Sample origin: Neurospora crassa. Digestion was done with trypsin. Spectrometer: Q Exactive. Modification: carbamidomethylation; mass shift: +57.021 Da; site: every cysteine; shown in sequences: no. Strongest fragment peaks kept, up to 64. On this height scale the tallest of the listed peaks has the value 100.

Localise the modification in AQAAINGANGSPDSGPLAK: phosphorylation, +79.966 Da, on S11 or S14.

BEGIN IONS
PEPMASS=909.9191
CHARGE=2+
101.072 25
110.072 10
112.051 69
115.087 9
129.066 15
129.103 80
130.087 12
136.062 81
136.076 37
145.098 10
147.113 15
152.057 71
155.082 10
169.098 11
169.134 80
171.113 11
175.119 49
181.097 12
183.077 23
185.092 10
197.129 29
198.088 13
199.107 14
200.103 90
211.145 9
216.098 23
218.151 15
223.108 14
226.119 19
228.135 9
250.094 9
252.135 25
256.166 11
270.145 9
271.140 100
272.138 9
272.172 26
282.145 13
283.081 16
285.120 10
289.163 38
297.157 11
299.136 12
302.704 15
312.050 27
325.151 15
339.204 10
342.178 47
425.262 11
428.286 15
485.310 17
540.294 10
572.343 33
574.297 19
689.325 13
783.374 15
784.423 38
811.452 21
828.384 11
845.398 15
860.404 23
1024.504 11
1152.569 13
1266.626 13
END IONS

Ion evidence (y6 at 572.343 and y8 at 784.423) fits S11, not S14. Site: S11. Peptide: AQAAINGANGS(ph)PDSGPLAK.

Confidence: 99%
Marked peaks: 101.072: immonium Q | 129.103: y1-18 | 130.087: y1-17 | 147.113: y1 | 183.077: b2-17 | 200.103: b2 | 218.151: y2 | 256.166: AAI internal | 271.140: b3 | 325.151: b4-17 | 339.204: GPLA internal | 342.178: b4 | 428.286: y4 | 485.310: y5 | 572.343: y6 | 784.423: y8 | 1024.504: y11-98 | 1152.569: y13-98 | 1266.626: y14-98